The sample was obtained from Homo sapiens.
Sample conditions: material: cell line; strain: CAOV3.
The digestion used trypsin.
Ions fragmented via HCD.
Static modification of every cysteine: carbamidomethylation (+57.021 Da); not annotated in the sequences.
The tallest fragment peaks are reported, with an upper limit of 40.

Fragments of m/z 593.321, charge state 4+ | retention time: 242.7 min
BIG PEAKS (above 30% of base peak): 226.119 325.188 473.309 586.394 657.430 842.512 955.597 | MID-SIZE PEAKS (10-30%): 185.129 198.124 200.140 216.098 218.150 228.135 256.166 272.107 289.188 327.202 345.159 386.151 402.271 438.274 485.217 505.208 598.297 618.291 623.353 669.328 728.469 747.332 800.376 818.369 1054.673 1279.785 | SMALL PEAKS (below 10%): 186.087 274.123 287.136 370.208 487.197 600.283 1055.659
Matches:
1) MSASQLEALCPQVINAALALAAK, high
Formula: C102H176N28O32S2
Calculated monoisotopic mass: 2369.2447 Da
Matched intensity: 95%
Protein match: Catenin alpha-1 (CTNNA1, P35221)
Taxon: Homo sapiens
Order not shown by the fragments: M1-Q5, L9-C10, P11-Q12, A22-K23
Identified fragments: 226.119 (internal PQ), 842.512 (y9), 325.188 (internal PQV), 586.394 (y6), 473.309 (y5), 955.597 (y10), 657.430 (y7), 505.208 (b5), 402.271 (y4), 289.188 (y3), 728.469 (y8), 218.150 (y2), 818.369 (b8), 386.151 (internal CPQ), 185.129 (internal AL), 256.166 (internal AAL), 618.291 (b6), 1054.673 (y11), 747.332 (b7), 485.217 (internal CPQV), 327.202 (internal VIN), 272.107 (b3-H2O), 198.124 (internal PQ-CO), 1279.785 (y13), 623.353 (internal PQVINA), 438.274 (internal PQVI), 228.135 (internal QV), 345.159 (internal ALC), 200.140 (y2-H2O), 216.098 (internal SQ), 600.283 (b6-H2O), 287.136 (internal ASQ), 186.087 (internal NA), 274.123 (internal LC), 487.197 (b5-H2O), 370.208 (internal INAA)